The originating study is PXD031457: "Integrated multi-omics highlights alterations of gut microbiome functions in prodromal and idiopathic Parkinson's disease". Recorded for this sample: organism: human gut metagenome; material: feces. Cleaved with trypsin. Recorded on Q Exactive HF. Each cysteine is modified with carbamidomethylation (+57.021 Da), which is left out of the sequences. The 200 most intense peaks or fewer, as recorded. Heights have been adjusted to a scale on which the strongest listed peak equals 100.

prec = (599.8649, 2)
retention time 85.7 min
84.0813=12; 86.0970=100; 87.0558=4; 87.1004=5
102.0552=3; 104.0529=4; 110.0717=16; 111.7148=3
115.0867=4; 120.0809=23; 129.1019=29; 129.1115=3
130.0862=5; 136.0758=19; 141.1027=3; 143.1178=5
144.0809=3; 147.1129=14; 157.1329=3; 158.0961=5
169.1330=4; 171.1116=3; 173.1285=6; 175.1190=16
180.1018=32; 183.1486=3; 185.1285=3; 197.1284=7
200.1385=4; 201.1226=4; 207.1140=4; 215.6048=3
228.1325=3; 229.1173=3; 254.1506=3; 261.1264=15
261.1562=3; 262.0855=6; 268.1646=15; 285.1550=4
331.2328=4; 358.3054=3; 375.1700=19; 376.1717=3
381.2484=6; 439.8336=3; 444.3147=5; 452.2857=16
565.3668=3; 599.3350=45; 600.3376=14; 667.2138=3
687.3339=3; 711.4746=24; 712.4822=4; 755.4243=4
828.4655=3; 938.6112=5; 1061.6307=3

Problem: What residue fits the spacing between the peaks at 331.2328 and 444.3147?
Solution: That is a gap of 113.0819, so it matches leucine or isoleucine (L/I) (residue mass 113.0841).

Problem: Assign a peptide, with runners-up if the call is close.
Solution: IM[Oxidation]NIPAVIAIK
Posterior probability: 99%

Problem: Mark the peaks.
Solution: 86.0970 is immonium L/I, 129.1019 is y1-H2O, 711.4746 is y7, 375.1700 is b3, 452.2857 is internal PAVIA, 261.1264 is b2, 268.1646 is internal PAV, 147.1129 is y1, 84.0813 is immonium K-NH3, 197.1284 is b2-CH4SO, 381.2484 is internal IPAV, 444.3147 is y4, 130.0862 is y1-NH3, 87.1004 is immonium L/I isotope, 938.6112 is y9, 331.2328 is y3, 104.0529 is immonium M, 87.0558 is immonium N, 712.4822 is y7 isotope, 755.4243 is b7, 376.1717 is b3 isotope, 565.3668 is internal PAVIAI